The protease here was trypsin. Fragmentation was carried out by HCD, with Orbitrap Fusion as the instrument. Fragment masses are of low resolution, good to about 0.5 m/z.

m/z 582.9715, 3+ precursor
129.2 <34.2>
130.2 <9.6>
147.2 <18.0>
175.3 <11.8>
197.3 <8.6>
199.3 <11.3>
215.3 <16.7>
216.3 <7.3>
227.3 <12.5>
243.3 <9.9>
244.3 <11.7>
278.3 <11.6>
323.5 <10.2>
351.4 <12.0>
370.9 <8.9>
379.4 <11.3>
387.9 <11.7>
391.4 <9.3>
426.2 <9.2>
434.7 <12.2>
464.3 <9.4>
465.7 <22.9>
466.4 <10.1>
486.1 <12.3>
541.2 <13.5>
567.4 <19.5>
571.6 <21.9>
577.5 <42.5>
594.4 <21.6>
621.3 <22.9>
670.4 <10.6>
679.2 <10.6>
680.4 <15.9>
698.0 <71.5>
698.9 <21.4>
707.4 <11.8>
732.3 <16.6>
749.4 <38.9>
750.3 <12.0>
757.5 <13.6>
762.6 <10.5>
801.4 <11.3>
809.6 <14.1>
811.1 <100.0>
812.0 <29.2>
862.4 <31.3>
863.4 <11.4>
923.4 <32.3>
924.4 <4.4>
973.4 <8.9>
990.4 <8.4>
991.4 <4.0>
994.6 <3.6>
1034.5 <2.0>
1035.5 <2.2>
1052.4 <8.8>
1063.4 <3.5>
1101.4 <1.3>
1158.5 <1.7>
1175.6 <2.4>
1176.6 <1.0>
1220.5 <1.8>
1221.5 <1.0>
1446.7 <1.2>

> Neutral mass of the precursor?
From (m/z − 1.00728) × 3 we get 1745.893 Da.

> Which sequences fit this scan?
KSKEVGQQLQDDLMK
Match probability: 0.99

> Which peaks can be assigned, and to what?
y1-18	129.2
y1	147.2
y2	278.3
b7^2	379.4
y3	391.4
b8-17^2 or b8-18^2	434.7
y5	621.3
b12^2	679.2
y6-17	732.3
y6	749.4
y6 isotope	750.3
b7	757.5
y7	862.4
y7 isotope	863.4
y8	990.4
y8 isotope	991.4
y10	1175.6
y10 isotope	1176.6

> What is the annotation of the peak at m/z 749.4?
The signal at m/z 749.4 corresponds to y6, namely the last 6 residues (QDDLMK), charge 1+.